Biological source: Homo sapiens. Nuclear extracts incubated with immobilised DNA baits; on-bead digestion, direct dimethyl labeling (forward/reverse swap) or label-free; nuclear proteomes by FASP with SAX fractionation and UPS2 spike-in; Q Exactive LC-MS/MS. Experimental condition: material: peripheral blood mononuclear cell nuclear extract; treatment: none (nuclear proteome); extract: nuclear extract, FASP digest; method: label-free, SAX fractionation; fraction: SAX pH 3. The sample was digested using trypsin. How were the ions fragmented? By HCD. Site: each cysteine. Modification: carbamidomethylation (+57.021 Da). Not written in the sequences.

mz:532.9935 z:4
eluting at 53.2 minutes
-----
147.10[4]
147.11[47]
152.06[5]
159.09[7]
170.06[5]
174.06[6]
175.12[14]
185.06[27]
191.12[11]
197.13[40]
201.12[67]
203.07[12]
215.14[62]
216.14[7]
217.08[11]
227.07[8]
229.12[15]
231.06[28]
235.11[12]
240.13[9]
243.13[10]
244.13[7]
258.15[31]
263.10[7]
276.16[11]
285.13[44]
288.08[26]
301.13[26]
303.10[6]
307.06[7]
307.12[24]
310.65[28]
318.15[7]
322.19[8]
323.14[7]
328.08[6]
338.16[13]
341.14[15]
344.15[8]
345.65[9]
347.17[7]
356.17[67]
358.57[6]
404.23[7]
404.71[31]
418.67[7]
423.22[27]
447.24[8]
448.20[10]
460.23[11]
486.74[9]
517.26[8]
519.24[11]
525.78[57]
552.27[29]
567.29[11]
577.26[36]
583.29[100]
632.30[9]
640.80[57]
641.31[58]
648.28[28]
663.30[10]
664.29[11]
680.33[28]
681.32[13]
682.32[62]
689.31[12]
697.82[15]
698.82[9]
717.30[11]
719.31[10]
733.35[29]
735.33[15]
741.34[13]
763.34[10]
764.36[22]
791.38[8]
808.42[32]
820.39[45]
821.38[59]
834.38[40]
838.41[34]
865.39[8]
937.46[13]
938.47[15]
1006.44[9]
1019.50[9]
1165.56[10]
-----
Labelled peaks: {"y1": 147.11, "a2": 191.12, "y2-H2O": 258.15, "y2": 276.16, "b3-H2O": 338.16, "int N(+0.98)DL": 344.15, "b3": 356.17, "y6^2": 404.71, "y3": 423.22, "int FHY": 448.20, "y7-H2O^2": 460.23, "y8-NH3^2": 517.26, "b4": 519.24, "y8^2": 525.78, "y4": 552.27, "y9^2": 583.29, "y10-NH3^2": 632.30, "y10^2": 640.80, "y10^2 13C": 641.31, "b5": 648.28, "y5-NH3": 663.30, "y5": 680.33, "y11-NH3^2": 689.31, "y11^2": 697.82, "b6-H2O": 717.30, "y12^2": 741.34, "y6-NH3": 791.38, "y6": 808.42, "y7": 937.46, "y9": 1165.56}
Suggested sequence: AFHYESNN(+0.98)DLEKQEFEK - 95%
Modifications: deamidation on N8
Theoretical neutral mass: 2127.9385 Da
Error: +3.0 ppm
Share of listed intensity explained: 42%
Cleavages seen: 14 of 16
Source protein: Rho GTPase-activating protein 45 (ARHGAP45, Q92619)
Species: Homo sapiens
Order not shown by the fragments: A1-H3